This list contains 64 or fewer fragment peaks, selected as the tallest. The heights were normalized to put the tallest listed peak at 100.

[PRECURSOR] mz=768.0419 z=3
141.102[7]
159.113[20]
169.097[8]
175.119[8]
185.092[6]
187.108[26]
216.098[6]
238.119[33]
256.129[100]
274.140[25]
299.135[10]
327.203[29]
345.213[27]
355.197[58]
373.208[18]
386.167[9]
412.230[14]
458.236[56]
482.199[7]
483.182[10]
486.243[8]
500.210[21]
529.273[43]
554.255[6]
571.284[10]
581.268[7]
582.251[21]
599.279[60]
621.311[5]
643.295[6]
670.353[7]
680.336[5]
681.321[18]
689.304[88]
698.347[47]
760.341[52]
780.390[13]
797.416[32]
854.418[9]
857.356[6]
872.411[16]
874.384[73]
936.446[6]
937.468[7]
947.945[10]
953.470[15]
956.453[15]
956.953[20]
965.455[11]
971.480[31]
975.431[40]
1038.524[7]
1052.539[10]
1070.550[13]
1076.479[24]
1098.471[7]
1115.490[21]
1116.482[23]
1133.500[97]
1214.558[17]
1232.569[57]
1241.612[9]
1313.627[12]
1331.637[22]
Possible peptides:
- VSSVPSNSNVVVGTTNAC[+57.0215]APS[+27.9949]AR (confidence 0.85)
- anything else (confidence 0.15)
PTMs: carbamidomethylation on C18 and formylation on S21
Elemental formula: C93H156N30O36S
Error: +0.8 ppm
Explained intensity: 78%
Organism: Homo sapiens
Precursor neutral mass: 2301.104 Da
Order not fixed by the main ion series: V1-S2, P5-N9, P20-A22
Assigned peaks: {"159.11": "a(2)", "169.10": "b(2)-H2O", "175.12": "y(1)", "185.09": "int PS", "187.11": "b(2)", "216.10": "int TN", "256.13": "b(3)-H2O", "274.14": "b(3)", "299.14": "int PSN", "345.21": "a(4)", "355.20": "b(4)-H2O", "373.21": "b(4)", "386.17": "int PSNS", "458.24": "y(4)", "500.21": "int PSNSN", "529.27": "y(5)", "599.28": "int PSNSNV", "689.30": "y(6)", "760.34": "y(7)", "857.36": "y(8)-NH3", "872.41": "b(9)", "874.38": "y(8)", "953.47": "b(10)-H2O", "956.45": "y(19)-H2O^2", "956.95": "y(19)-NH3^2", "965.46": "y(19)^2", "971.48": "b(10)", "975.43": "y(9)", "1052.54": "b(11)-H2O", "1070.55": "b(11)", "1076.48": "y(10)", "1115.49": "y(11)-H2O", "1116.48": "y(11)-NH3", "1133.50": "y(11)", "1214.56": "y(12)-H2O", "1232.57": "y(12)", "1313.63": "y(13)-H2O", "1331.64": "y(13)"}

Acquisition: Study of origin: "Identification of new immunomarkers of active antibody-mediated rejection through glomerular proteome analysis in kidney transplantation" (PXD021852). The sample was taken from Homo sapiens. Sample conditions: material: laser-microdissected glomeruli from FFPE kidney allograft biopsy. Cleaved with trypsin. For these measurements the instrument was Orbitrap Fusion Lumos.